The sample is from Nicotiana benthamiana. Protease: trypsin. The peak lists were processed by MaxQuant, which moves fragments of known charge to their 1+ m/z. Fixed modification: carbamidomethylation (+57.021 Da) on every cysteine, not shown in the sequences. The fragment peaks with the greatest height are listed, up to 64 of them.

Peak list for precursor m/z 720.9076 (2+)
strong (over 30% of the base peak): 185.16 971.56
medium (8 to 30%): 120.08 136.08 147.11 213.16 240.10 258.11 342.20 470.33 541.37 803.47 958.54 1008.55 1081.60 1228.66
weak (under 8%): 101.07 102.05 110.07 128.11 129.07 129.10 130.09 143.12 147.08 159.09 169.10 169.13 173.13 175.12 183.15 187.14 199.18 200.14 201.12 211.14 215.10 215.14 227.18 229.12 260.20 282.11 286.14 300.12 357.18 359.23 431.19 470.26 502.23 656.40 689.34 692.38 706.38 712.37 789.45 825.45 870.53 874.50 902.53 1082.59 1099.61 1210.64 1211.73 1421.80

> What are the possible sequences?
{"IVEQPAFDAPLLK": "99%"}

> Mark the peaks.
147.11 [y1]; 260.20 [y2]; 470.33 [y4]; 541.37 [y5]; 656.40 [y6]; 803.47 [y7]; 874.50 [y8]; 971.56 [y9]; 1099.61 [y10]; 1228.66 [y11]; 213.16 [b2]; 342.20 [b3]; 470.26 [b4]; 129.10 [y1-H2O]; 130.09 [y1-NH3]; 1081.60 [y10-H2O]; 1082.59 [y10-NH3]; 1210.64 [y11-H2O]; 185.16 [a2]; 169.10 [internal-PA]; 183.15 [internal-PL-CO]; 199.18 [internal-LL-CO]; 201.12 [internal-VE-CO]; 211.14 [internal-PL]; 227.18 [internal-LL]; 229.12 [internal-VE]; 240.10 [internal-EQ-H2O]; 258.11 [internal-EQ]; 357.18 [internal-VEQ]; 431.19 [internal-PAFD]; 502.23 [internal-PAFDA]; 101.07 [imm. Q]; 102.05 [imm. E]; 120.08 [imm. F]